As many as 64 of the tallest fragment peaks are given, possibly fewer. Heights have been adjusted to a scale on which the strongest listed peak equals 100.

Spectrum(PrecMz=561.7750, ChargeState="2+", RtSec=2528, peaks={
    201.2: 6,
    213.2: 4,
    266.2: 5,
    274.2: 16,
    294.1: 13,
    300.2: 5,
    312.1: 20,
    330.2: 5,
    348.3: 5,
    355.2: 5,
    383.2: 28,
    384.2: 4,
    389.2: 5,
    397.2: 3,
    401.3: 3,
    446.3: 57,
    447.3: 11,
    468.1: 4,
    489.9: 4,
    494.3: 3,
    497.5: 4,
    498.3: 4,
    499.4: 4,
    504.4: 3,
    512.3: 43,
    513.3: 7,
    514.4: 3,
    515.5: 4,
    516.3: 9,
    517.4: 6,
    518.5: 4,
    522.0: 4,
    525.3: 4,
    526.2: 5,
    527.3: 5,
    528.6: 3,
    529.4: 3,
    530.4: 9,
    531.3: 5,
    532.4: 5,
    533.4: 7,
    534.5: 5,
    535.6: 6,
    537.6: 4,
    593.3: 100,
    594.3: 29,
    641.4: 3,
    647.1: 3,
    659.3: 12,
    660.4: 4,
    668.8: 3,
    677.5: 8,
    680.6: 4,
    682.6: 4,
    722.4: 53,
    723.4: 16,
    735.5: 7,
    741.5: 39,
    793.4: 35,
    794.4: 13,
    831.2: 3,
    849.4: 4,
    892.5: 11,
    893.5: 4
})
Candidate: ETVAEFGDVR (high, 99%)
Modified residues: none | Formula: C48H75N13O18 | Calculated mass: 1121.5353 Da | Mass error: +0.1 ppm | Intensity explained: 70% | Bond coverage: 7 of 9 | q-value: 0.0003 | Protein match: Uncharacterized protein (TCDM_02039, V5DPB1) | Location: 328-337 | Taxon: Trypanosoma cruzi
Labelled peaks: {"y2": 274.2, "y3": 389.2, "y4": 446.3, "y5": 593.3, "y6": 722.4, "y7": 793.4, "y8": 892.5, "b3": 330.2, "b4": 401.3, "b5": 530.4, "b6": 677.5, "b8": 849.4, "b2-H2O": 213.2, "b3-H2O": 312.1, "b4-H2O": 383.2, "b5-H2O": 512.3, "b6-H2O": 659.3, "b4-H2O M+1": 384.2, "y4 M+1": 447.3, "b5-H2O M+1": 513.3, "y5 M+1": 594.3, "b6-H2O M+1": 660.4, "y6 M+1": 723.4, "y7 M+1": 794.4, "y8 M+1": 893.5}

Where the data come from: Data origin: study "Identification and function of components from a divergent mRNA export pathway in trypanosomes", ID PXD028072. Source species: Trypanosoma cruzi Dm28c. Conditions of this sample: strain: Dm28c; treatment: pull-down bait TcSub2. Digest: trypsin. Recorded on LTQ Orbitrap XL ETD. Fragment m/z values are accurate only to about 0.5.